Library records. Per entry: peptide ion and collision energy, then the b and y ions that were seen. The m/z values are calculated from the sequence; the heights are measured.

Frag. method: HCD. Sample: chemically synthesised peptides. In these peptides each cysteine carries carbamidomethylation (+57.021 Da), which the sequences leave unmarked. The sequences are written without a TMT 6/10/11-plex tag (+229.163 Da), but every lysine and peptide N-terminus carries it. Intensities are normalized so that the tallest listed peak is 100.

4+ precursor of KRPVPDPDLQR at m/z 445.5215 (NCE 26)
175.119(2) (y1)
303.178(1) (y2)
313.888(2) (b4^3)
314.674(4) (y5^2)
384.582(100) (b6^3)
416.262(7) (y3)
416.932(1) (b7^3)
455.275(11) (b8^3)
492.969(1) (b9^3)
531.289(2) (y4)
535.656(1) (b10^3)
576.369(5) (b6^2)
628.341(31) (y5)
682.409(2) (b8^2)
738.951(1) (b9^2)

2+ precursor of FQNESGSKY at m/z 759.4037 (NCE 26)
377.239(51) (b1)
505.297(35) (b2)
539.339(10) (y2)
619.340(17) (b3)
626.371(11) (y3)
668.867(100) (b8^2)
683.393(22) (y4)
748.383(62) (b4)
770.425(74) (y5)
835.415(24) (b5)
892.436(6) (b6)
899.467(22) (y6)
979.468(18) (b7)
1013.510(51) (y7)
1141.569(59) (y8)

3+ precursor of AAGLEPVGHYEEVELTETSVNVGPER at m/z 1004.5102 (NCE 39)
175.119(31) (y1)
301.207(14) (b1)
372.244(11) (b2)
401.214(4) (y3)
429.266(27) (b3)
458.236(9) (y4)
531.301(21) (b9^2)
542.350(35) (b4)
557.304(7) (y5)
612.832(6) (b10^2)
671.393(100) (b5)
677.354(12) (b11^2)
741.875(8) (b12^2)
768.445(16) (b6)
791.409(3) (b13^2)
857.448(5) (y8)
867.514(29) (b7)
924.535(49) (b8)
958.495(10) (y9)
1061.594(3) (b9)
1087.538(8) (y10)
1188.585(13) (y11)
1301.670(11) (y12)
1430.712(8) (y13)
1529.781(6) (y14)
1658.823(3) (y15)
1787.866(3) (y16)